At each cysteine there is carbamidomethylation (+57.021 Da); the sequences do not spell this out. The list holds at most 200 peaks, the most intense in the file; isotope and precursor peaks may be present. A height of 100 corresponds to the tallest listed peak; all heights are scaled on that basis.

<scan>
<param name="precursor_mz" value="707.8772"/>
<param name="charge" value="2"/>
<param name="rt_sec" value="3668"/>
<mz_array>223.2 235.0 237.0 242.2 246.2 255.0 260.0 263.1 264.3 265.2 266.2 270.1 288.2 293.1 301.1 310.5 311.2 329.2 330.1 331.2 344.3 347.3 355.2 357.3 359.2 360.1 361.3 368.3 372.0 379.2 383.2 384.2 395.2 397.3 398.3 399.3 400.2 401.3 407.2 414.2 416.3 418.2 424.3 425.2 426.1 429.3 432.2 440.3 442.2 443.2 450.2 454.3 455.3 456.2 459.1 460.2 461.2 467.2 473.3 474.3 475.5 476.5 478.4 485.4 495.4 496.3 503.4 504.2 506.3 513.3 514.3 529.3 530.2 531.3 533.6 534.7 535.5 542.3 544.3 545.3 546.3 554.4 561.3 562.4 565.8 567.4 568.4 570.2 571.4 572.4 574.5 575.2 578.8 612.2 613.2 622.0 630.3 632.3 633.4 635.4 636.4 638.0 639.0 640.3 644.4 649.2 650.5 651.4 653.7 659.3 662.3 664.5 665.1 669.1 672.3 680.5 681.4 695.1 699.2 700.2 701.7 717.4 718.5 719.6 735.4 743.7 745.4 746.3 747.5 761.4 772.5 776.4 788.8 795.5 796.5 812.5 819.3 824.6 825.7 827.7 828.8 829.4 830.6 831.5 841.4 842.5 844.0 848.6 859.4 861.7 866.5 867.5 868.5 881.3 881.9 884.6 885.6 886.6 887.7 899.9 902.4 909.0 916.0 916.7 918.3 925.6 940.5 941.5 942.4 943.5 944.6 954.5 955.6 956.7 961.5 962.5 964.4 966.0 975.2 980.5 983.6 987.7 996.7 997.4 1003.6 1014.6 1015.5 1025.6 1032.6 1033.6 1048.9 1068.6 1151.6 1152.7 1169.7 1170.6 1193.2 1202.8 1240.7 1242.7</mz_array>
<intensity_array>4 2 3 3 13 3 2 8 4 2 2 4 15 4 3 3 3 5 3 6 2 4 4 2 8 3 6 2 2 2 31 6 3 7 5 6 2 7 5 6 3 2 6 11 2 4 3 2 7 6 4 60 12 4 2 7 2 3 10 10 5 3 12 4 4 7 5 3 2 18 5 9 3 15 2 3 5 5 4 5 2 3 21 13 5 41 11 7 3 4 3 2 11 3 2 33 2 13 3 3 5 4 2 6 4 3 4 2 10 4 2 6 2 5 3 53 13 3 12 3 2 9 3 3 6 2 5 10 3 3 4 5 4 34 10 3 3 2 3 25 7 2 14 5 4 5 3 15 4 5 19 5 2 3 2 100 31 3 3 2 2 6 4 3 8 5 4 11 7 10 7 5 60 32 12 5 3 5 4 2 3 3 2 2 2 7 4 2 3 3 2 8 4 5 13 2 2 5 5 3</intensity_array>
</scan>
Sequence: GDSSLAGFLLAHAR
Probability correct: 99%
Mods: none
Precursor mass error: +2.4 ppm
Share of listed intensity explained: 50%
Bonds covered: 11 of 13
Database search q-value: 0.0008
Assignments: 246.2 [y2]; 383.2 [y3]; 454.3 [y4]; 567.4 [y5]; 680.5 [y6]; 827.7 [y7]; 884.6 [y8]; 955.6 [y9]; 478.4 [y9++]; 1068.6 [y10]; 622.0 [y12++]; 531.3 [b6]; 735.4 [b8]; 848.6 [b9]; 961.5 [b10]; 1032.6 [b11]; 1169.7 [b12]; 1240.7 [b13]; 866.5 [y8-H2O]; 242.2 [b3-H2O]; 442.2 [b5-H2O]; 513.3 [b6-H2O]; 717.4 [b8-H2O]; 943.5 [b10-H2O]; 1014.6 [b11-H2O]; 1151.6 [b12-H2O]; 432.2 [a5]; 699.2 [parent-H2O++]; 384.2 [y3 13C]; 455.3 [y4 13C]; 514.3 [b6-H2O 13C]; 568.4 [y5 13C]; 681.4 [y6 13C]; 718.5 [b8-H2O 13C]; 828.8 [y7 13C]; 885.6 [y8 13C]; 944.6 [b10-H2O 13C]; 956.7 [y9 13C]; 962.5 [b10 13C]; 1015.5 [b11-H2O 13C]; 1170.6 [b12 13C]

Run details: The sample comes from Cutibacterium granulosum DSM 20700. The digest was prepared with trypsin. Setup: Orbitrap Fusion Lumos, CID. MS2 resolution: low (0.5 m/z tolerance).